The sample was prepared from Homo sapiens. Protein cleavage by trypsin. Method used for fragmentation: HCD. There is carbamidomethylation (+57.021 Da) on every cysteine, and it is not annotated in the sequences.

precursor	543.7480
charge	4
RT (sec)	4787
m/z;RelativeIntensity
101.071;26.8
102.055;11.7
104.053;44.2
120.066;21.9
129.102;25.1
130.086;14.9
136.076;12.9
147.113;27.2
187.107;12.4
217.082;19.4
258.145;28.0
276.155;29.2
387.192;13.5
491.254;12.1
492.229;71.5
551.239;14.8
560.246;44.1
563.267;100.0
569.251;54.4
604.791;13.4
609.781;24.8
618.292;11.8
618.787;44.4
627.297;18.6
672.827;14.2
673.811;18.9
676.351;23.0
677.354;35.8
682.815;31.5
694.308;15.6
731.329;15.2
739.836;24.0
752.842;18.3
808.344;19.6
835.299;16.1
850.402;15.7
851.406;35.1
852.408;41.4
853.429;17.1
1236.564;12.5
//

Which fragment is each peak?
y1 at 147.113, y2 at 276.155, y4 at 492.229, y5 at 563.267, y6 at 694.308, b6 at 808.344, b9^2 at 569.251, b10 at 1236.564, b10^2 at 618.787, b11^2 at 682.815, b12^2 at 739.836, y1-H2O at 129.102, y1-NH3 at 130.086, y2-H2O at 258.145, y3-H2O at 387.192, b9-H2O^2 at 560.246, b10-H2O^2 at 609.781, b11-H2O^2 at 673.811, b12-NH3^2 at 731.329, a1 at 102.055, int SE at 217.082, Q immonium at 101.071, M immonium at 104.053

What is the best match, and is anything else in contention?
EFQEHHLSEVQNMASEEK, confident

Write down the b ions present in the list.
b6, b9, b10, b11 and b12.